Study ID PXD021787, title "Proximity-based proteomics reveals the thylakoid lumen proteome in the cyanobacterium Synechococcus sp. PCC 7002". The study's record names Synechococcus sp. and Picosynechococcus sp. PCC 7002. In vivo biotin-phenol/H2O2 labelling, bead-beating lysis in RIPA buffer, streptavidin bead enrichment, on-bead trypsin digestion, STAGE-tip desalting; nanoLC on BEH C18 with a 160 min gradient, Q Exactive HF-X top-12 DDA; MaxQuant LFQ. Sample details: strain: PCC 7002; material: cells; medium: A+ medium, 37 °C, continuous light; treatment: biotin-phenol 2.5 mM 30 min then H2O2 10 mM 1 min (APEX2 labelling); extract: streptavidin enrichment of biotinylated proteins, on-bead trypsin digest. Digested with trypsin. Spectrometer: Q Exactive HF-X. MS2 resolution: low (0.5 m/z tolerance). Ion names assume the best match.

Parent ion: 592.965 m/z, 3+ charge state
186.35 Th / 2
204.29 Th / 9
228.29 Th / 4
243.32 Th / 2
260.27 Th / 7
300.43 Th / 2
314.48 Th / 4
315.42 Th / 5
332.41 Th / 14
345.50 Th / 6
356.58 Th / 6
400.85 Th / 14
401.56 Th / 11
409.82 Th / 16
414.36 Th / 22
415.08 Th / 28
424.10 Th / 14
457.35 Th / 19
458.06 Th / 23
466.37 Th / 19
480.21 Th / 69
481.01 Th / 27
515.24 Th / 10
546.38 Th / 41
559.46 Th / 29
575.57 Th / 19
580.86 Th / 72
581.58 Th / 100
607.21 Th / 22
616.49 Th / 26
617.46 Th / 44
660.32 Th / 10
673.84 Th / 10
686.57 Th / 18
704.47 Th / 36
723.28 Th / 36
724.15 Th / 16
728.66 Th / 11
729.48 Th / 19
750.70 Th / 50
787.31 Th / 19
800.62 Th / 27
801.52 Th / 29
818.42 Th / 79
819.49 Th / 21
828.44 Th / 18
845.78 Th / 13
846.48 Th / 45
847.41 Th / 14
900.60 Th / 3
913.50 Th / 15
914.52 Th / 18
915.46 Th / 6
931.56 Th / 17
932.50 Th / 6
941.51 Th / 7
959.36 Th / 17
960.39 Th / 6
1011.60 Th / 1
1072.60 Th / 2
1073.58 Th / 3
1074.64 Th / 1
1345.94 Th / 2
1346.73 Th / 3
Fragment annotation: 204.29 (y(2)+), 260.27 (b(2)+), 332.41 (y(3)+), 400.85 (y(8)-H2O++), 409.82 (y(8)++), 414.36 (y(4)-NH3+), 424.10 (b(8)++), 457.35 (y(9)-H2O++), 466.37 (y(9)++), 480.21 (b(9)++), 546.38 (y(5)+), 559.46 (y(11)++ or b(5)+), 580.86 (b(11)++), 616.49 (b(12)++), 617.46 (y(6)+), 660.32 (b(6)+), 673.84 (b(13)++), 704.47 (y(7)+), 723.28 (b(14)++), 729.48 (b(7)-H2O+), 750.70 (y(15)-H2O++), 787.31 (b(15)++), 818.42 (y(8)+), 819.49 (y(8)+ 13C), 828.44 (b(8)-H2O+), 846.48 (b(8)+), 847.41 (b(8)+ 13C), 914.52 (y(9)-NH3+), 915.46 (y(9)-NH3+ 13C), 931.56 (y(9)+), 932.50 (y(9)+ 13C), 941.51 (b(9)-H2O+), 1073.58 (b(10)+), 1074.64 (b(10)+ 13C), 1346.73 (b(13)+)
Proposed peptide: MQDAITSVINSADVQGK
Confidence: firm
PTMs: none | Molecular formula: C73H125N21O28S | Bond coverage: 10 of 16 | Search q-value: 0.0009 | Source protein: Allophycocyanin beta subunit (apcB, O68970) | Location: 1-17